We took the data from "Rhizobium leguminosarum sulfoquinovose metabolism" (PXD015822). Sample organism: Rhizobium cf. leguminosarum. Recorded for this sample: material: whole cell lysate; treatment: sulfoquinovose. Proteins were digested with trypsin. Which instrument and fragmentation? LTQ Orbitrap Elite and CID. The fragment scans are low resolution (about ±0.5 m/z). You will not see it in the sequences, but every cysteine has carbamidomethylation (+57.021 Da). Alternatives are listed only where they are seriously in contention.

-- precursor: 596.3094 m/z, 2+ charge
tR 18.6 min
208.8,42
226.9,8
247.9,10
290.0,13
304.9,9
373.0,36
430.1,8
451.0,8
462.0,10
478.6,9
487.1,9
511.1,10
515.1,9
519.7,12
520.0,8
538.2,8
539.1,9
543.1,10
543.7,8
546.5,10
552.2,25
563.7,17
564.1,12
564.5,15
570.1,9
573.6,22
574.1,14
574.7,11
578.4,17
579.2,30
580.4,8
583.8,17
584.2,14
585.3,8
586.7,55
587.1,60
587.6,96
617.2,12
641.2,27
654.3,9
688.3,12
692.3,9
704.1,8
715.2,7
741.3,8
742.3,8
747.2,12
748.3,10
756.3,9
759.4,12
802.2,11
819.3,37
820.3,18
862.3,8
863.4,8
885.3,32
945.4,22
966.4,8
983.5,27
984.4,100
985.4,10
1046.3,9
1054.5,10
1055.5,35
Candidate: HANQSPLAPEK, probability 0.99
Elemental formula: C51H82N16O17
Monoisotopic mass: 1190.6044 Da
Precursor error: -0.1 ppm
Matched intensity: 30%
Observed mass: 1190.604 Da
Peptide ends: one end was not made by the enzyme
Fragment annotation: 208.8 b2 | 304.9 b3-18 | 373.0 y3 | 451.0 b4 | 520.0 b5-18 | 538.2 b5 | 587.6 p-18^2 | 617.2 b6-18 | 654.3 y6 | 741.3 y7 | 802.2 b8-17 | 819.3 b8 | 820.3 b8 isotope | 966.4 y9-17 | 983.5 y9 | 1054.5 y10